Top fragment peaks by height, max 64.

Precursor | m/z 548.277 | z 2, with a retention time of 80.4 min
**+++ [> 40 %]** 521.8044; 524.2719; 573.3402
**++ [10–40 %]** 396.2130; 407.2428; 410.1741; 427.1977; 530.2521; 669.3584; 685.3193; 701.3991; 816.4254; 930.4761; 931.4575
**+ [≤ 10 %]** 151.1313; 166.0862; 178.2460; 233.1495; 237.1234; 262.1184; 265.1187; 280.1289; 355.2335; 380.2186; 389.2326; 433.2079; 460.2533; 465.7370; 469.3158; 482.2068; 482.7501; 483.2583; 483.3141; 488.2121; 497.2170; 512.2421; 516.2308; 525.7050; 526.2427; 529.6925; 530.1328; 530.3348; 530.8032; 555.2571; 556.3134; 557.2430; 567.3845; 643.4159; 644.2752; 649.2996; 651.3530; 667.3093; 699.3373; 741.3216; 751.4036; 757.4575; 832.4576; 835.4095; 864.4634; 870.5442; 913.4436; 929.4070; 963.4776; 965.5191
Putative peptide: QLIDAQFNF, 0.99
Modified residues: none | Molecular formula: C51H74N12O15 | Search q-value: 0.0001 | From protein: Poly(A) RNA polymerase GLD2 (TENT2, Q6PIY7) | Location: 34-42 | Taxon: Homo sapiens | Observed mass: 1094.539 Da | Order not fixed by the main ion series: Q1-I3, D4-A5
Peak identities: y1 166.09; y2-H2O 262.12; y2 280.13; b3 355.23; y3-NH3 410.17; y3 427.20; b5-NH3 524.27; y4 555.26; b6-H2O 651.35; b6 669.36; y6 741.32; b7 816.43; b8-NH3 913.44; b8 930.48
Probable second peptide in the scan: VFVNIQYTL, charge 2, m/z 548.81; its peaks: y2 233.15; y3 396.21; b4 460.25; b5 573.34; b6 701.40; y6 751.40; b7 864.46

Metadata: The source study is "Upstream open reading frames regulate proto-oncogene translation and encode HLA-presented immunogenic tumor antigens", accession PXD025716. This sample is of Homo sapiens origin. Sample conditions: material: CD34-enriched hematopoietic progenitor cells from mobilized blood; clinical group: benign (no hematological malignancy); extract: HLA class I peptides (W6/32 immunoaffinity); method: nano-LC-MS/MS, Orbitrap Fusion Lumos, CID, positive. No protease was used to prepare these peptides. Fragmentation type: CID.